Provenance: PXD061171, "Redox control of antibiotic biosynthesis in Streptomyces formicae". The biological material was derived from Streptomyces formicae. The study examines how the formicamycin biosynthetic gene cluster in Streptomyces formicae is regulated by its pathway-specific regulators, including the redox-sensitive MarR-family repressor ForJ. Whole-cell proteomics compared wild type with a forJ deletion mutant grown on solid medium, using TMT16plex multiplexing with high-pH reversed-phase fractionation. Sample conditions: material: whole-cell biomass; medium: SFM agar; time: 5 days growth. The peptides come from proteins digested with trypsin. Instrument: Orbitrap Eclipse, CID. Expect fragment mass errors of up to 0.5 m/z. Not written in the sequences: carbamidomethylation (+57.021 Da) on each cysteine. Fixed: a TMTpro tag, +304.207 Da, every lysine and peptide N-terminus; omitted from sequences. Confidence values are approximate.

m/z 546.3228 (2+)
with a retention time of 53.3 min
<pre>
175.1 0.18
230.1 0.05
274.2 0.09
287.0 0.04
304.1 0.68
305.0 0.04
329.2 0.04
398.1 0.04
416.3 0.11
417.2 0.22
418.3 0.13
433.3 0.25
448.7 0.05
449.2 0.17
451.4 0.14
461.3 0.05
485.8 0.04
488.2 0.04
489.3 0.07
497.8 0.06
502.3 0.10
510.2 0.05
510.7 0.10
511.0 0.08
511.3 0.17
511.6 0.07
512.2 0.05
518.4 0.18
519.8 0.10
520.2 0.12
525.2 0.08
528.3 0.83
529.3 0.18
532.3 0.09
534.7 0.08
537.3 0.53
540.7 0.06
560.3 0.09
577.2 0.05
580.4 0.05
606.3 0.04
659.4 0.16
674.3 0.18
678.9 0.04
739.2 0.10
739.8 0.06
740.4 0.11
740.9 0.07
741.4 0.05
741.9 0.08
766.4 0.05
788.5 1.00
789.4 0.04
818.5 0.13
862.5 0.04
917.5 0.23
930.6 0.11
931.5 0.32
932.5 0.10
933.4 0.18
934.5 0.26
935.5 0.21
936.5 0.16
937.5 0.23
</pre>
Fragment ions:
175.1	y(1)
304.1	y(2)
433.3	y(3)
532.3	y(4)
674.3	y(6)
418.3	b(1)
489.3	b(2)
560.3	b(3)
659.4	b(4)
788.5	b(5)
917.5	b(6)
461.3	a(2)
537.3	precursor-H2O²⁺
789.4	b(5) isotope
Candidates: {"LAAVEER": "99%"}
Elemental formula: C41[13C]7H83N11[15N]2O15; Theoretical neutral mass: 1090.6307 Da; Share of listed intensity explained: 39%; Backbone bonds with an ion: 6 of 6; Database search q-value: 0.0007; Order not shown by the fragments: none